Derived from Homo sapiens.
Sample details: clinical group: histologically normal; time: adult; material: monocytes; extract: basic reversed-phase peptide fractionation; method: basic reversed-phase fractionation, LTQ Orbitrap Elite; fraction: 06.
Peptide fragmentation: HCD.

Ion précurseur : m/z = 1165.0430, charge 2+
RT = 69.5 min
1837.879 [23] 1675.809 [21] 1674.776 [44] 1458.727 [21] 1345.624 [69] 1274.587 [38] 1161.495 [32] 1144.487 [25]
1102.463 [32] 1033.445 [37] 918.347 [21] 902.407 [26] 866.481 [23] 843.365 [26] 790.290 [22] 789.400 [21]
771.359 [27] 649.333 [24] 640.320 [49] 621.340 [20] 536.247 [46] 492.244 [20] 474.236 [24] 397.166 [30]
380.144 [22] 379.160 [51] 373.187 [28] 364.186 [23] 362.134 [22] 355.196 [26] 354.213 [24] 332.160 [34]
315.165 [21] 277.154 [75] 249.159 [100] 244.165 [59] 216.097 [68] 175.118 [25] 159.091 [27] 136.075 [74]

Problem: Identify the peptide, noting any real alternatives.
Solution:
* YISQYSEIAIQMMMHMQPK	99%

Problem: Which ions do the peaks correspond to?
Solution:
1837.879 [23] [unassigned] 1675.809 [21] [unassigned] 1674.776 [44] [y14] 1458.727 [21] [unassigned] 1345.624 [69] [y11] 1274.587 [38] [y10] 1161.495 [32] [y9] 1144.487 [25] [y9-17]
1102.463 [32] [unassigned] 1033.445 [37] [y8] 918.347 [21] [unassigned] 902.407 [26] [y7] 866.481 [23] [unassigned] 843.365 [26] [unassigned] 790.290 [22] [unassigned] 789.400 [21] [unassigned]
771.359 [27] [y6] 649.333 [24] [unassigned] 640.320 [49] [y5] 621.340 [20] [unassigned] 536.247 [46] [unassigned] 492.244 [20] [b4] 474.236 [24] [b4-18] 397.166 [30] [internal HMQ]
380.144 [22] [internal YSE] 379.160 [51] [internal SQY] 373.187 [28] [internal IQM] 364.186 [23] [b3] 362.134 [22] [internal YSE-18] 355.196 [26] [y3-17] 354.213 [24] [y3-18] 332.160 [34] [unassigned]
315.165 [21] [unassigned] 277.154 [75] [b2] 249.159 [100] [a2] 244.165 [59] [y2] 216.097 [68] [internal SQ] 175.118 [25] [unassigned] 159.091 [27] [unassigned] 136.075 [74] [Y immonium]

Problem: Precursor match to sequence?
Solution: Error in ppm: -2.6 (calculated m/z 1165.0460).

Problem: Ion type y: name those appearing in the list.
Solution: y2, y5, y6, y7, y8, y9, y10, y11 and y14.

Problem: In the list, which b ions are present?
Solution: b2, b3 and b4.

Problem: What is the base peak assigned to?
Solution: The signal at m/z 249.159 corresponds to a2, namely the first 2 residues (YI), charge 1+, minus CO.